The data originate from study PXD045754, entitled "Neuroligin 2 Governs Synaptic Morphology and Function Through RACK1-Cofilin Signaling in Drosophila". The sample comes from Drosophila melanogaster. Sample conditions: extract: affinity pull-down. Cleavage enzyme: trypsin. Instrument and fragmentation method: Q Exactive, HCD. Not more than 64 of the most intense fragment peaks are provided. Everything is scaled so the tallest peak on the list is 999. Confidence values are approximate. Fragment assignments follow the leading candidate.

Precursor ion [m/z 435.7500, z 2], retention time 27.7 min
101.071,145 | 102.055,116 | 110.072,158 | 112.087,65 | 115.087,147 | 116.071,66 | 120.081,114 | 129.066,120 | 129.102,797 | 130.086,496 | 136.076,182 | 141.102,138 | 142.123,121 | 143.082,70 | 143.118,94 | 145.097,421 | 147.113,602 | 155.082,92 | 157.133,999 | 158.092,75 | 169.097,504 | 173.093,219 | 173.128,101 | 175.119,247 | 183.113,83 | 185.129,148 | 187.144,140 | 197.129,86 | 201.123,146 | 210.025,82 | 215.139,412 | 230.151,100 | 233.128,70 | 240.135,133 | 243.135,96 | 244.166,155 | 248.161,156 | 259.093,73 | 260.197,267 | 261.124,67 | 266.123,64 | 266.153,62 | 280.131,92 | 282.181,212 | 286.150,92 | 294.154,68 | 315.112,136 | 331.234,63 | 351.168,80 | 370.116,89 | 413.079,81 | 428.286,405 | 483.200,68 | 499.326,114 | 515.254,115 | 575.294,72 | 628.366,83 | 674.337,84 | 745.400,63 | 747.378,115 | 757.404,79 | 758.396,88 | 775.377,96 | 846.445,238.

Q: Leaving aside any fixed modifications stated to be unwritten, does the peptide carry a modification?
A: No.

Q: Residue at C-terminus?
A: K = lysine.

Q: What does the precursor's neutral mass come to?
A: 869.485 Da, the result of (m/z minus 1.00728) times 2.

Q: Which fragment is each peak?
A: 129.102 y1-H2O, 147.113 y1, 130.086 y1-NH3, 215.139 a2, 428.286 y4, 260.197 y2, 282.181 int PAL, 240.135 int APA, 102.055 imm. E, 499.326 y5, 243.135 b2, 628.366 y6, 757.404 y7, 331.234 y3

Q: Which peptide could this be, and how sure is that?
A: IEEAPALK
Chance of being right: 0.99

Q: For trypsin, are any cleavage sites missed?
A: None.